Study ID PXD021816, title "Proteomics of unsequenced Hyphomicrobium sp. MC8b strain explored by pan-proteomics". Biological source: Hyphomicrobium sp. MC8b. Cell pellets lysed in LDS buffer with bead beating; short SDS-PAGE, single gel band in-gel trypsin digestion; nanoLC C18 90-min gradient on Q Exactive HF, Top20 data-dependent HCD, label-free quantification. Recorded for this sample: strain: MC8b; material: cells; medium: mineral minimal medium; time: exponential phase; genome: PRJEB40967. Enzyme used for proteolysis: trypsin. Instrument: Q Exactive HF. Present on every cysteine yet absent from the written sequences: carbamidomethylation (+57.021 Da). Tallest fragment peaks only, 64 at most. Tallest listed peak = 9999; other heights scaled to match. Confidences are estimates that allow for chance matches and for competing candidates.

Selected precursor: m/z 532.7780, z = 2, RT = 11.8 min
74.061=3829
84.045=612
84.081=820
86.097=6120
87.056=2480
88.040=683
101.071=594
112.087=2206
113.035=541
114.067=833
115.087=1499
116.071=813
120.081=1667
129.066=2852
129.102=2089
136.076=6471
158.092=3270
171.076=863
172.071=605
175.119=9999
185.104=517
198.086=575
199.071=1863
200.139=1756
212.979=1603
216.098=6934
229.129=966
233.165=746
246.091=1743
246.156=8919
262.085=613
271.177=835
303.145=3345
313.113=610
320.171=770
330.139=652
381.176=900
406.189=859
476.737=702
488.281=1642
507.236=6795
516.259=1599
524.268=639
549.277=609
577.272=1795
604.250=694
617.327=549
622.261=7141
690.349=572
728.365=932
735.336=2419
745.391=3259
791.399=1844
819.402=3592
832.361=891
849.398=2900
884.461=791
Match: YRQELEAR, almost certain
Monoisotopic mass: 1063.5411 Da
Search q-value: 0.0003
Order not shown by the fragments: Y1-R2
Interpreted peaks: {"84.045": "E-H2O immonium", "86.097": "L/I immonium", "101.071": "Q immonium", "112.087": "R-NH3 immonium", "136.076": "Y immonium", "158.092": "y(1)-NH3", "175.119": "y(1)", "229.129": "y(2)-NH3", "246.156": "y(2)", "303.145": "b(2)-NH3", "320.171": "b(2)", "488.281": "y(4)", "524.268": "prec-NH3++", "549.277": "a(4)", "577.272": "b(4)", "617.327": "y(5)", "690.349": "b(5)", "728.365": "y(6)-NH3", "745.391": "y(6)", "791.399": "a(6)", "819.402": "b(6)", "884.461": "y(7)-NH3"}